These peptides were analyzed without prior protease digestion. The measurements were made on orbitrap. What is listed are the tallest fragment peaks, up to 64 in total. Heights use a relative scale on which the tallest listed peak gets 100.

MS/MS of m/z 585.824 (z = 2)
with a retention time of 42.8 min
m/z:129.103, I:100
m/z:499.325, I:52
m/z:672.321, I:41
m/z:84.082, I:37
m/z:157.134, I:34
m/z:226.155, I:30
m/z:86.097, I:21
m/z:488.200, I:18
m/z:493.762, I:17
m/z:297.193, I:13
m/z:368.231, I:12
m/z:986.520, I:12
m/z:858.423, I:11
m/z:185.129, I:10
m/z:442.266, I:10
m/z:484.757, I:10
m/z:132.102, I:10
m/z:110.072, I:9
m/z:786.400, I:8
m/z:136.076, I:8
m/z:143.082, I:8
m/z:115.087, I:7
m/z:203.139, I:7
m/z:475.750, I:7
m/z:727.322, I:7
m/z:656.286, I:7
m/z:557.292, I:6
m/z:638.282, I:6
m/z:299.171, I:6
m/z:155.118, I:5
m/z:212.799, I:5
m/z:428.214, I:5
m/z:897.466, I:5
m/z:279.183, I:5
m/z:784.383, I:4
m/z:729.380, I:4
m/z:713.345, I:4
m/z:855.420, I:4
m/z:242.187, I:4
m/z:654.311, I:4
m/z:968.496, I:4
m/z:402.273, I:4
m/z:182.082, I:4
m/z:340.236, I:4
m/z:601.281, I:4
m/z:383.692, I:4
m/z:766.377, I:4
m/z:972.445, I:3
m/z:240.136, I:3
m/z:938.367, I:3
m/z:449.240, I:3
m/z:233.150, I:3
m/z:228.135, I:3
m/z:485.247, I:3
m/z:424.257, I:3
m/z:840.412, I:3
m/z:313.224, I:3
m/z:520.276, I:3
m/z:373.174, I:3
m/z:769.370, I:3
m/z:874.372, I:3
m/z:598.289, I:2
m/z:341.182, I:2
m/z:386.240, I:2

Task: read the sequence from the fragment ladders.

The neutral mass is 1169.633 Da for the 2+ precursor at m/z 585.824.

y ladder (C-terminus first), start = water + proton (19.018):
y1 132.102: +113.084 = L/I
y2 203.139: +71.037 = A
y4 402.273: +199.134 = a gap consistent with A + K
y5 499.325: +97.052 = P
y7 729.380: +230.055 = perhaps D + D
y8 858.423: +129.043 = E
y9 986.520: +128.097 = K
Final y -> MH+: 184.12 = a gap consistent with A + L/I

b series, N-terminal residue first, counted from a proton (1.007):
b2 185.129: +184.122 = a gap consistent with A + L/I
b3 313.224: +128.095 = K
b4 442.266: +129.042 = E
b5 557.292: +115.026 = D
b6 672.321: +115.029 = D
b7 769.370: +97.049 = P
b8 897.466: +128.096 = K
From the last b ion up to MH+ less water: 255.16 = a gap consistent with R + V

Across the two ladders, b 897.466 to the complement of y 203.139: 71.04 = A

That gives [184.122 Da]KEDDPKAAL; these steps do not settle the rest. L = Leu or Ile.

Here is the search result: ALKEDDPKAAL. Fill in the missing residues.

184.122: AL, 184.121 by calculation
Whole peptide: calculated 1169.629 Da, measured 1169.633.

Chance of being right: 99%
Identified fragments: y1 = 132.102, y2 = 203.139, y4 = 402.273, y5 = 499.325, y7 = 729.380, y8 = 858.423, y9 = 986.520, y9^2+ = 493.762, b2 = 185.129, b3 = 313.224, b4 = 442.266, b5 = 557.292, b6 = 672.321, b7 = 769.370, b8 = 897.466, b8^2+ = 449.240, b9^2+ = 484.757, b10^2+ = 520.276, y8-H2O = 840.412, y9-NH3^2+ = 485.247, b4-H2O = 424.257, b6-H2O = 654.311, b9-H2O^2+ = 475.750, a2 = 157.134, int AA-CO = 115.087, int AA = 143.082, int PK = 226.155, int LK = 242.187, int PKA = 297.193, int DPK = 341.182, int PKAA = 368.231, int KED = 373.174, int KEDD = 488.200, imm(K-NH3) = 84.082, imm(L/I) = 86.097